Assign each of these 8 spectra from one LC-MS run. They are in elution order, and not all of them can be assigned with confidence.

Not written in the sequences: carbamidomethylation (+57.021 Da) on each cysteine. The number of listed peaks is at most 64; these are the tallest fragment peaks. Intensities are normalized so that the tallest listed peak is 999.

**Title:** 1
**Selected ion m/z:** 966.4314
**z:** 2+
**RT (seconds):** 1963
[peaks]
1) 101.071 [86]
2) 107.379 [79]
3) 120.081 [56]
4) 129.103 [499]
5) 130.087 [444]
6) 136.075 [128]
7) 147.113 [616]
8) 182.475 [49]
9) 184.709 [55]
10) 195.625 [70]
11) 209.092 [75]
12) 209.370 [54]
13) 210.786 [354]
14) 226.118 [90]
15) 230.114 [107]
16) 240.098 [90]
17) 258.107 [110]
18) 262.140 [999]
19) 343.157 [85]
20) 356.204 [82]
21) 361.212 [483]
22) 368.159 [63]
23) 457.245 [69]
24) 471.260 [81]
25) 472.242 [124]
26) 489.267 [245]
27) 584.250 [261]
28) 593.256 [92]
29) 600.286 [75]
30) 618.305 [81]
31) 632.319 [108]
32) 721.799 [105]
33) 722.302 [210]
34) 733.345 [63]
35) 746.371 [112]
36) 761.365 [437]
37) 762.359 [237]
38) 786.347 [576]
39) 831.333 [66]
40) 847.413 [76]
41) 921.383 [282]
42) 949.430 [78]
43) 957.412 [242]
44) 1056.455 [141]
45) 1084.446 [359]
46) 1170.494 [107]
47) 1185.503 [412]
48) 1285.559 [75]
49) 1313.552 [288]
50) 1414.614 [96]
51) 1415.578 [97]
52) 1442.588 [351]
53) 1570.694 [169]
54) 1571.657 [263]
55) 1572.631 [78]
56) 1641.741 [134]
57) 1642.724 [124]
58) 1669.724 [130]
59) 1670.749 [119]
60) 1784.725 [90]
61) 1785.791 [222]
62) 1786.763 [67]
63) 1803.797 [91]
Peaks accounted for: 147.11 -> y1 +K, 262.14 -> y2 +D, 361.21 -> y3 +V, 489.27 -> y4 +Q, 618.31 -> y5 +E, 746.37 -> y6 +Q, 847.41 -> y7 +T, 1170.49 -> y9 +CY, 356.20 -> b3 +AQR, 632.32 -> b5 +EF, 761.37 -> b6 +E, 921.38 -> b7 +C, 1084.45 -> b8 +Y, 1185.50 -> b9 +T, 593.26 -> b9^2+, 1313.55 -> b10 +Q, 1442.59 -> b11 +E, 721.80 -> b11^2+, 1669.72 -> b13 +QV, 1784.73 -> b14 +D, 129.10 -> y1-H2O, 130.09 -> y1-NH3, 471.26 -> y4-H2O, 472.24 -> y4-NH3, 584.25 -> b9-H2O^2+, 1056.46 -> a8, 1285.56 -> a10, 1641.74 -> a13, 957.41 -> precursor-NH3^2+, 230.11 -> internal-TQ, 240.10 -> internal-QE-H2O, 258.11 -> internal-QE, 101.07 -> immonium Q, 120.08 -> immonium F, 136.08 -> immonium Y, 722.30 -> b11^2+ 13C
First choice: AQREFECYTQEQVDK with an M+1 precursor [99%]
Matched intensity: 70%
Order not shown by the fragments: A1-R3, E4-F5

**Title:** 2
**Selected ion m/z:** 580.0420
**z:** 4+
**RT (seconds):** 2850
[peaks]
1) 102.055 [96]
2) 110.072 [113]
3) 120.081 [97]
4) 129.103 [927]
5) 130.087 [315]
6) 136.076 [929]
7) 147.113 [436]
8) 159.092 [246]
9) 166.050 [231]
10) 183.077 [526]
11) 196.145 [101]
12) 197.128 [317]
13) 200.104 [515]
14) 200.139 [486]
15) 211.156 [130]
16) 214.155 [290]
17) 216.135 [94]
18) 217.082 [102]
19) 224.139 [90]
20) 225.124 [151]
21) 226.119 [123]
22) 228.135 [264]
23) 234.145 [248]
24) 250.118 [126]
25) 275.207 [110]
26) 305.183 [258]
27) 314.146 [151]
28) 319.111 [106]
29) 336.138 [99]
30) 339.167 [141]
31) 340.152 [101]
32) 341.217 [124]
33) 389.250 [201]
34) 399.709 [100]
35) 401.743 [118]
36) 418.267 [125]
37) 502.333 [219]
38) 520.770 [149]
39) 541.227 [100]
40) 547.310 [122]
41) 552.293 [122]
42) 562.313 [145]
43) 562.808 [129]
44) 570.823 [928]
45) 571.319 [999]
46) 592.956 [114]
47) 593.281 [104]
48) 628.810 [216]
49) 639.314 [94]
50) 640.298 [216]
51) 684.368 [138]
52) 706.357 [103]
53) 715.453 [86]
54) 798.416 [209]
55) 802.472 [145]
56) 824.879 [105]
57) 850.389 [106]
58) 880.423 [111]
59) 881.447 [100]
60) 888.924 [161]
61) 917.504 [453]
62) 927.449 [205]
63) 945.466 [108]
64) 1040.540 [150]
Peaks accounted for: 147.11 -> y1 +K, 234.15 -> y2 +S, 305.18 -> y3 +A, 418.27 -> y4 +I, 547.31 -> y5 +E, 684.37 -> y6 +H, 798.42 -> y7 +N, 399.71 -> y7^2+, 927.45 -> y8 +E, 1040.54 -> y9 +L, 520.77 -> y9^2+, 628.81 -> y11^2+ +SE, 824.88 -> y14^2+ +DNY, 888.92 -> y15^2+ +K, 592.96 -> y15^3+, 945.47 -> y16^2+ +I, 706.36 -> y18^3+ +NL, 200.10 -> b2 +AQ, 314.15 -> b3 +N, 129.10 -> y1-H2O, 130.09 -> y1-NH3, 216.14 -> y2-H2O, 880.42 -> y15-NH3^2+, 183.08 -> b2-NH3, 341.22 -> internal-NLI, 102.06 -> immonium E, 110.07 -> immonium H, 136.08 -> immonium Y
First choice: AQNLIKDNYSELENHEIASK with an M+1 precursor [99%]
Matched intensity: 47%
Order not shown by the fragments: A1-Q2, D7-Y9, S10-E11

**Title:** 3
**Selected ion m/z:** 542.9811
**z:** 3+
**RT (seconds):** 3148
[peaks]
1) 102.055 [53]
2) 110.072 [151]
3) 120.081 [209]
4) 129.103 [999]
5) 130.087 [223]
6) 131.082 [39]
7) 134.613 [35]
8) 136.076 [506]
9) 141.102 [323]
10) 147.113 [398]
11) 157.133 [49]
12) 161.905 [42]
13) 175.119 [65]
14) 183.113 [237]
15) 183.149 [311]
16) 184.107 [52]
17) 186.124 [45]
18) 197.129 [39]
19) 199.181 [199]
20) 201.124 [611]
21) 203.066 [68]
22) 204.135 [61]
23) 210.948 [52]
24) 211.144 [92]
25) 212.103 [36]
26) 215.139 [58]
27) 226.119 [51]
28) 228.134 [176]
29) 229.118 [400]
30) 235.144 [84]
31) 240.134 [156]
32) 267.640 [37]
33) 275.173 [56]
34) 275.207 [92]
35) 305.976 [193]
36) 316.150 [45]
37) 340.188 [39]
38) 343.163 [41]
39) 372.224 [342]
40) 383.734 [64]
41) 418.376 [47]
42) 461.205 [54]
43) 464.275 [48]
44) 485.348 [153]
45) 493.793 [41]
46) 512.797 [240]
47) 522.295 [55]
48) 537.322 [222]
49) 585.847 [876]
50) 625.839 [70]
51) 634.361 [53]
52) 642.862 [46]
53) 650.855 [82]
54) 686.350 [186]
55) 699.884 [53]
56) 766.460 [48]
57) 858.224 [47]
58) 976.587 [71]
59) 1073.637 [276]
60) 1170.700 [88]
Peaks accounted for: 147.11 -> y1 +K, 275.21 -> y2 +K, 485.35 -> y4 +PL, 976.59 -> y8, 1073.64 -> y9 +P, 537.32 -> y9^2+, 1170.70 -> y10 +P, 585.85 -> y10^2+, 642.86 -> y11^2+ +N, 229.12 -> b2 +ID, 129.10 -> y1-H2O, 130.09 -> y1-NH3, 634.36 -> y11-NH3^2+, 201.12 -> a2, 343.16 -> internal-DIN, 461.21 -> internal-PSFE, 686.35 -> internal-PPSFEK, 102.06 -> immonium E, 120.08 -> immonium F
First choice: IDINPPSFEKPLKK with an M+1 precursor [99%]
Matched intensity: 53%
Order not shown by the fragments: I1-D2, S7-K10, P11-L12

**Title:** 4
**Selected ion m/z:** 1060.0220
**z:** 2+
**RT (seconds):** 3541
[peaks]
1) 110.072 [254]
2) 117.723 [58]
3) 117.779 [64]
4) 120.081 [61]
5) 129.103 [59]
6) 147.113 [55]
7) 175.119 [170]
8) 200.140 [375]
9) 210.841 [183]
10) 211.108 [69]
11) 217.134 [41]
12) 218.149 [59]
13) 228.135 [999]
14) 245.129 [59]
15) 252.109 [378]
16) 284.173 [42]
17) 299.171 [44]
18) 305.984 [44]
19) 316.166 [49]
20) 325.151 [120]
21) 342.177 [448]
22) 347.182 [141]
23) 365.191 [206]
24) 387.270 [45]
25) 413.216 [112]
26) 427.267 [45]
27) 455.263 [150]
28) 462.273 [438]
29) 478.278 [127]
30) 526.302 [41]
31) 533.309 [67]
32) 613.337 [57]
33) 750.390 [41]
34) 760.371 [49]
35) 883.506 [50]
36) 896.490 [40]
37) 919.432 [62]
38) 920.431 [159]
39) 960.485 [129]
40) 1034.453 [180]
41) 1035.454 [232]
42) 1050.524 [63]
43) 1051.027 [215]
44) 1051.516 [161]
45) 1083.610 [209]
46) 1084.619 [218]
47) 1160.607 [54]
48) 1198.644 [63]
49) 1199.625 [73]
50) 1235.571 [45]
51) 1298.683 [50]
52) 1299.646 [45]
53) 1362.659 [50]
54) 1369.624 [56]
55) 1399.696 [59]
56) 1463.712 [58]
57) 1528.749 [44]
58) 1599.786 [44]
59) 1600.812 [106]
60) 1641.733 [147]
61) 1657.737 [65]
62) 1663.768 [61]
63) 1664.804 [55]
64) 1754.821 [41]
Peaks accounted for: 147.11 -> y1 +K, 284.17 -> y2 +H, 413.22 -> y3 +E, 613.34 -> y5 +TV, 760.37 -> y6 +M(+15.99), 960.49 -> y8 +SI, 1160.61 -> y10 +TV, 1362.66 -> y12 +SD, 1463.71 -> y13 +T, 1663.77 -> y15 +AE, 228.14 -> b2 +NL, 342.18 -> b3 +N, 455.26 -> b4 +I, 526.30 -> b5 +A, 129.10 -> y1-H2O, 896.49 -> y8-CH4SO, 1528.75 -> y14-CH4SO, 1599.79 -> y15-CH4SO, 211.11 -> b2-NH3, 325.15 -> b3-NH3, 200.14 -> a2, 427.27 -> a4, 1050.52 -> precursor-H2O^2+, 1051.03 -> precursor-NH3^2+, 299.17 -> internal-NIA, 110.07 -> immonium H
First choice: NLNIAETSDTVSIM(+15.99)TVEHK with an M+1 precursor [99%]
Matched intensity: 46%
Order not shown by the fragments: N1-L2, S8-D9, T10-V11, S12-I13, T15-V16

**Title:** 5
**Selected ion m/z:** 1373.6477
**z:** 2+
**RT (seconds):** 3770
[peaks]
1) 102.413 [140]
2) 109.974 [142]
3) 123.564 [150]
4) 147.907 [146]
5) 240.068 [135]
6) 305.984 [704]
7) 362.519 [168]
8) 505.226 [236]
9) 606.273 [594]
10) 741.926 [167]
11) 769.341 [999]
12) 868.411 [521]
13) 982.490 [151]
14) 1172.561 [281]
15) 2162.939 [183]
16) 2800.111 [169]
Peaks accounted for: 505.23 -> y5, 606.27 -> y6 +T, 769.34 -> y7 +Y, 868.41 -> y8 +V, 1172.56 -> y22^2+
First choice: SISNSQGGGENKVYEN(+0.98)VIVYTGDADK with an M+1 precursor [25%]; or SISNSQGGGEN(+0.98)KVYENVIVYTGDADK with an M+1 precursor [25%]; or SISNSQ(+0.98)GGGENKVYENVIVYTGDADK with an M+1 precursor [5%]; or SISN(+0.98)SQGGGENKVYENVIVYTGDADK with an M+1 precursor [5%]; or another sequence or form [40%]

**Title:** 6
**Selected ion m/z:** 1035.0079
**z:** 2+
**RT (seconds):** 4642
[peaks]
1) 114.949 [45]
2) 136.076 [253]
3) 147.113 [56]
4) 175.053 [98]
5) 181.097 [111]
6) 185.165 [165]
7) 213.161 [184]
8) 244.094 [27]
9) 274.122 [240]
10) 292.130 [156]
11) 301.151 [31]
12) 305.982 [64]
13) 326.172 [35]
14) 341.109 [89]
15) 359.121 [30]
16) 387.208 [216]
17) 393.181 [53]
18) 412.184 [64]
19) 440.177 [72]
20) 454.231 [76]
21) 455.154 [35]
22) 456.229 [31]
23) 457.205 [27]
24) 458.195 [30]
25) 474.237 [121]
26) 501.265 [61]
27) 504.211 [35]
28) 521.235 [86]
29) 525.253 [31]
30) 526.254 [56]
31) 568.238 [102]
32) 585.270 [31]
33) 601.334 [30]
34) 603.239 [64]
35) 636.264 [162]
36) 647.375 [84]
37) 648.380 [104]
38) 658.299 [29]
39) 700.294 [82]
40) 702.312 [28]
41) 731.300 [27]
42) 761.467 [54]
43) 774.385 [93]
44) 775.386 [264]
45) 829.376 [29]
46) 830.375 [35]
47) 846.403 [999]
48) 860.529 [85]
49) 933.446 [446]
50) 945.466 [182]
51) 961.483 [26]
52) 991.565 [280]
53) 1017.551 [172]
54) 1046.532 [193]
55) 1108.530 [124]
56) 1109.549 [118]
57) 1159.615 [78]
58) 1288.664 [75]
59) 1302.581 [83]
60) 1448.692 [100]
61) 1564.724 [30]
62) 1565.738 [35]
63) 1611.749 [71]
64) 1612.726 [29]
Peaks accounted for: 147.11 -> y1 +K, 393.18 -> y3 +MD, 521.24 -> y4 +Q, 636.26 -> y5 +D, 846.40 -> y7 +PI, 945.47 -> y8 +V, 1108.53 -> y9 +Y, 1564.72 -> y14, 213.16 -> b2 +IV, 504.21 -> y4-NH3, 829.38 -> b8-H2O, 830.38 -> b8-NH3, 185.17 -> a2, 326.17 -> internal-PID, 454.23 -> internal-PIDQ, 585.27 -> internal-PIDQM, 700.29 -> internal-PIDQMD, 136.08 -> immonium Y, 1565.74 -> y14 13C
First choice: IVYQGGDNLYVPIDQMDK with an M+1 precursor [99%]
Matched intensity: 38%
Order not shown by the fragments: I1-V2, Y3-Q4, G5-L9, P12-I13, M16-D17

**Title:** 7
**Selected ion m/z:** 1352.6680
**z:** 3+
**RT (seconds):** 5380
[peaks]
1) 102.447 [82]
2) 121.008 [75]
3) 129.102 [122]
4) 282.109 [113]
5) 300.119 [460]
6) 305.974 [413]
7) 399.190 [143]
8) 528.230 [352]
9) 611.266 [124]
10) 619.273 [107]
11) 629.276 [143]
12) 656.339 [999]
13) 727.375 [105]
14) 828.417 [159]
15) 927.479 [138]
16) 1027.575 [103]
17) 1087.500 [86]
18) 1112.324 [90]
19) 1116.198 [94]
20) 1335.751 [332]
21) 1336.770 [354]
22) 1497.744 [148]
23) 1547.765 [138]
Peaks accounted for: 656.34 -> y7, 727.38 -> y8 +A, 828.42 -> y9 +T, 927.48 -> y10 +V, 1335.75 -> y14, 619.27 -> b6, 129.10 -> y1-H2O, 1027.58 -> y20-NH3^2+, 282.11 -> internal-PSD-H2O, 300.12 -> internal-PSD, 399.19 -> internal-PSDV, 528.23 -> internal-PSDVE, 629.28 -> internal-PSDVET
First choice: GYPSDVETIVSDEGYGANEYIETTKPIVVVTAPGPNSGK with an M+2 precursor [50%]; or GYPSDVETIVSDEGYGAN(+0.98)EYIETTKPIVVVTAPGPNSGK with an M+1 precursor [10%]; or another sequence or form [40%]

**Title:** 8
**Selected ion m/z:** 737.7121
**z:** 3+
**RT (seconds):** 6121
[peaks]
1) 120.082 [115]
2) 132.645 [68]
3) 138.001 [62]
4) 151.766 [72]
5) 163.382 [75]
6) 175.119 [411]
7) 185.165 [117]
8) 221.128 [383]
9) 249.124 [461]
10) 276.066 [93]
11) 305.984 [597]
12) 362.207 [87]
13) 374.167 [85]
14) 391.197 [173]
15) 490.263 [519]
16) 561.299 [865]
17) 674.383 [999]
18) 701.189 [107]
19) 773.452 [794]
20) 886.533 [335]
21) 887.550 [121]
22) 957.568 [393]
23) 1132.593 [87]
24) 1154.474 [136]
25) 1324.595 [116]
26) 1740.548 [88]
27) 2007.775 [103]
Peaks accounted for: 175.12 -> y1 +R, 391.20 -> y3 +TD, 490.26 -> y4 +V, 561.30 -> y5 +A, 674.38 -> y6 +I, 773.45 -> y7 +V, 886.53 -> y8 +I, 957.57 -> y9 +A, 249.12 -> b2 +TF, 362.21 -> b3 +I, 1154.47 -> b10, 1324.60 -> b12 +VA, 374.17 -> y3-NH3, 221.13 -> a2, 276.07 -> internal-CD, 120.08 -> immonium F
First choice: TFITN(+0.98)GPFCDVAIVIAVTDR with an M+1 precursor [90%]
Matched intensity: 80%
Order not shown by the fragments: T1-F2, T4-D10, T18-D19

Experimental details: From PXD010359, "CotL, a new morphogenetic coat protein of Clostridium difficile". The sample was prepared from Clostridioides difficile 630. Recorded for this sample: strain: 630; material: spores; extract: total spore proteins, urea 8 M. Peptides were produced with trypsin as the protease. The measurements used Q Exactive HF as the mass spectrometer and HCD for fragmentation.